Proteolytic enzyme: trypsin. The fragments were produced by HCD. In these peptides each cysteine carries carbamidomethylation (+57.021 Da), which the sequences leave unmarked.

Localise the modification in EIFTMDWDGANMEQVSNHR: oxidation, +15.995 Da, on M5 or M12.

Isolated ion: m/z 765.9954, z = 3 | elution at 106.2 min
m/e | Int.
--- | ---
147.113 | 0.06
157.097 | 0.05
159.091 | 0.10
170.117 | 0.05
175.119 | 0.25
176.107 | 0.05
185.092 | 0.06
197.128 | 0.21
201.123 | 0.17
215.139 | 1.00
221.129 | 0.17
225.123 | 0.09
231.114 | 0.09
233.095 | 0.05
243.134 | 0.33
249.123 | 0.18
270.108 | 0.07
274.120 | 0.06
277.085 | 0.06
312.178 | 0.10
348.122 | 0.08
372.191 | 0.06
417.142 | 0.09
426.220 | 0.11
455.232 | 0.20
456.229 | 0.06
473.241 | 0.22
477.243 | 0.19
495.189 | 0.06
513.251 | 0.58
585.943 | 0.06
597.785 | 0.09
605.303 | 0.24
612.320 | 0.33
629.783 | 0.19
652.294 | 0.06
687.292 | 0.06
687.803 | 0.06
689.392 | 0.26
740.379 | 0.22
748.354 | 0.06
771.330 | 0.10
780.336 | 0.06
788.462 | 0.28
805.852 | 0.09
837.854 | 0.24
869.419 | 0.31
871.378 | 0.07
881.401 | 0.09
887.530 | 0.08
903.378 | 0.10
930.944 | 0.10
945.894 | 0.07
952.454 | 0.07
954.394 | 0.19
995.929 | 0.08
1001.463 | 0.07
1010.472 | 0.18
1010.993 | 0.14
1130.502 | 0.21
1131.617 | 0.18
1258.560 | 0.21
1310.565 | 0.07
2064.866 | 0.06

The site is M12, that is, EIFTMDWDGANM(+15.99)EQVSNHR. The observation of y14^2 at 837.854, y9 at 1130.502 and y11 at 1258.560 is consistent with M12 and inconsistent with M5.

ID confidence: 0.99
Assignments:
ion	m/z
immonium W	159.091
y1	175.119
a2	215.139
internal FT-CO	221.129
b2-H2O	225.123
internal FT-H2O	231.114
internal TM	233.095
b2	243.134
internal FT	249.123
internal M(+15.99)E	277.085
y2	312.178
internal TMD	348.122
b3-H2O	372.191
internal DWD	417.142
y3	426.220
b4-H2O	473.241
internal FTMD	495.189
y4	513.251
y11-CH4SO^2	597.785
y5	612.320
y11^2	629.783
y12^2	687.292
y6	740.379
y13-H2O^2	771.330
y13^2	780.336
y14-CH4SO^2	805.852
y14^2	837.854
y7	869.419
y15^2	903.378
y8-CH4SO	952.454
y9	1130.502
y11	1258.560